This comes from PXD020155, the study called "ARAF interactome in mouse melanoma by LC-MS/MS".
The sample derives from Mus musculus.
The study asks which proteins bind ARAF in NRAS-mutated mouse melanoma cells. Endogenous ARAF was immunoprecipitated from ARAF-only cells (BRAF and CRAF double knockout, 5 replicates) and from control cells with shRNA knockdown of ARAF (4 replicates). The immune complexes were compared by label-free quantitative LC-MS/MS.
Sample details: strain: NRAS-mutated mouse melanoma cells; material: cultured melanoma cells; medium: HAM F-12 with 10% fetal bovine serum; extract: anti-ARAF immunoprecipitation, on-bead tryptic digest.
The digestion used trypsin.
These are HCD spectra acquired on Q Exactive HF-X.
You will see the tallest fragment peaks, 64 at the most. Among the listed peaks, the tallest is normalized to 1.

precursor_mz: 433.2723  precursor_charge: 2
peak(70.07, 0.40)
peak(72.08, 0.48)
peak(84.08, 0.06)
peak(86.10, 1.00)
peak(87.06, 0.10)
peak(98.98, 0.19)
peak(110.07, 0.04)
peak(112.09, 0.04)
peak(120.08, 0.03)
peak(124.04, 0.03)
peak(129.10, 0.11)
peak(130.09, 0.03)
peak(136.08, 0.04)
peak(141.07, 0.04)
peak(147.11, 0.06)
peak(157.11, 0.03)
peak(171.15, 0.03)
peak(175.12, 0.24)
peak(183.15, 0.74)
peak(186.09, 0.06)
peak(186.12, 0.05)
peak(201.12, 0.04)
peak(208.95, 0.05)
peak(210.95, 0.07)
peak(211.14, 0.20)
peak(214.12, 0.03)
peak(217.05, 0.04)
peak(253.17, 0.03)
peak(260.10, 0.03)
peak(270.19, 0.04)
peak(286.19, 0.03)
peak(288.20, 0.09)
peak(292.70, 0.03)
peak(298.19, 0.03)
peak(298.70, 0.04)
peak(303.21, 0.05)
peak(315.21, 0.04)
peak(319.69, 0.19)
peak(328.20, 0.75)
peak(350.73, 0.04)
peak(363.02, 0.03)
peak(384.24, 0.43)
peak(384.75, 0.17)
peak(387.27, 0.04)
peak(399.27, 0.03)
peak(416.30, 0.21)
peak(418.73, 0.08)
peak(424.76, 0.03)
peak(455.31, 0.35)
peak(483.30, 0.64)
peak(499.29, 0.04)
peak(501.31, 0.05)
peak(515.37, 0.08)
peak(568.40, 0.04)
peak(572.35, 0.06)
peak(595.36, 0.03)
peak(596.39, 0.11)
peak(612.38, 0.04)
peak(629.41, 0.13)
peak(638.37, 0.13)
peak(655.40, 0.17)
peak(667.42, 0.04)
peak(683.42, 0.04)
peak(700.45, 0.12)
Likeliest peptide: PLPQRVR, 70% or other, 30%
Precursor neutral mass: 864.530 Da
Assignments: [(70.07, "Imm-P"), (72.08, "Imm-V"), (86.10, "Imm-L/I"), (112.09, "Imm-R-NH3"), (157.11, "y1-H2O"), (175.12, "y1"), (183.15, "a2"), (211.14, "b2"), (319.69, "y5-NH3^2"), (328.20, "y5^2"), (384.24, "internal QRV"), (384.75, "y6^2"), (424.76, "prec-NH3^2"), (638.37, "y5-NH3"), (655.40, "y5")]